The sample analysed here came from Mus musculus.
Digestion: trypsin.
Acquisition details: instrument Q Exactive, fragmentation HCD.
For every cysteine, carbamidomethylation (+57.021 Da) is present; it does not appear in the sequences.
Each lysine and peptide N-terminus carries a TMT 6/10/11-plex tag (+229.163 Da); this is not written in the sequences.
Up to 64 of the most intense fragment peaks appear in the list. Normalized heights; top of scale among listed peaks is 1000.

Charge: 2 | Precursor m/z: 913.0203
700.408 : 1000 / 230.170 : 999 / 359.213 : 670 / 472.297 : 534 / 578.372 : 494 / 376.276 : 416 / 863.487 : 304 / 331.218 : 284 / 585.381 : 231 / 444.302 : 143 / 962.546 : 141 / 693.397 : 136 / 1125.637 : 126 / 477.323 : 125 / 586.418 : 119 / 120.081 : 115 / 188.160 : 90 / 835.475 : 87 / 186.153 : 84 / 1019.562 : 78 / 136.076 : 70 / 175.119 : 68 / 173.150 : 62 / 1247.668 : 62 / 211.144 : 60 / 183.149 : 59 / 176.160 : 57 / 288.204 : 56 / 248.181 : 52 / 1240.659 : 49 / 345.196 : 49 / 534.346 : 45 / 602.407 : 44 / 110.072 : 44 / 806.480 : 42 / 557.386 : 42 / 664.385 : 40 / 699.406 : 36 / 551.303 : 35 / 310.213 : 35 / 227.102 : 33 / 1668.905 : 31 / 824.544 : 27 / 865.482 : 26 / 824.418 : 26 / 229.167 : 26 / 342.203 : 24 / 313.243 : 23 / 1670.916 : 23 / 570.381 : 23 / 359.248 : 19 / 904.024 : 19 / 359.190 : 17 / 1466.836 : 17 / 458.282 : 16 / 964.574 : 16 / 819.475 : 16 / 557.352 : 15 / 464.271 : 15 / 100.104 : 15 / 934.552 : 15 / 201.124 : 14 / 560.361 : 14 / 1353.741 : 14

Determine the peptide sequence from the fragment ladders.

With m/z 913.0203 and charge 2+, the precursor has a neutral mass of 1824.026 Da.

Starting from water plus a proton (19.018), the y series reads from the C-terminus:
y1 376.276: +357.258 = K(+229.16)
y2 477.323: +101.047 = T
y3 578.372: +101.049 = T
y4 693.397: +115.025 = D
y5 806.480: +113.083 = L/I
y(n) 1125.637: +319.157 = a gap consistent with R + Y
y(n) 1240.659: +115.022 = D
y(n) 1353.741: +113.082 = L/I
y(n) 1466.836: +113.095 = L/I
Last y -> MH+ (whole peptide): 358.20 = E with the terminal +229.16

The b ladder begins at 1.007 (a proton) and is read from the N-terminus:
b1 359.213: +358.206 = E with the terminal +229.16
b2 472.297: +113.084 = L/I
b3 585.381: +113.084 = L/I
b4 700.408: +115.027 = D
b6 962.546: +262.138 = a gap consistent with V + Y
b7 1019.562: +57.016 = G
b9 1247.668: +228.106 = a gap consistent with D + L/I, or E + V, or M + P
MH+ minus water minus the last b ion: 559.35 = residues left unassigned

Partial sequence: ELLD<gap 262.138>GLDTTK. L stands for leucine or isoleucine, which have the same mass.

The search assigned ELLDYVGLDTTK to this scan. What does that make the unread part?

Gap 262.138 -> YV (262.132)
Total: 1824.029 Da calculated, 1824.026 Da from the precursor.

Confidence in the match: 99%
Assignments: 136.076 (imm Y), 230.170 (whole tag), 331.218 (a1), 342.203 (int LLD), 359.213 (b1), 359.248 (y1-NH3), 376.276 (y1), 444.302 (a2), 472.297 (b2), 477.323 (y2), 557.386 (a3), 560.361 (y3-H2O), 578.372 (y3), 585.381 (b3), 693.397 (y4), 700.408 (b4), 806.480 (y5), 904.024 (p-H2O(2+)), 962.546 (b6), 1019.562 (b7), 1125.637 (y8), 1240.659 (y9), 1247.668 (b9), 1353.741 (y10), 1466.836 (y11)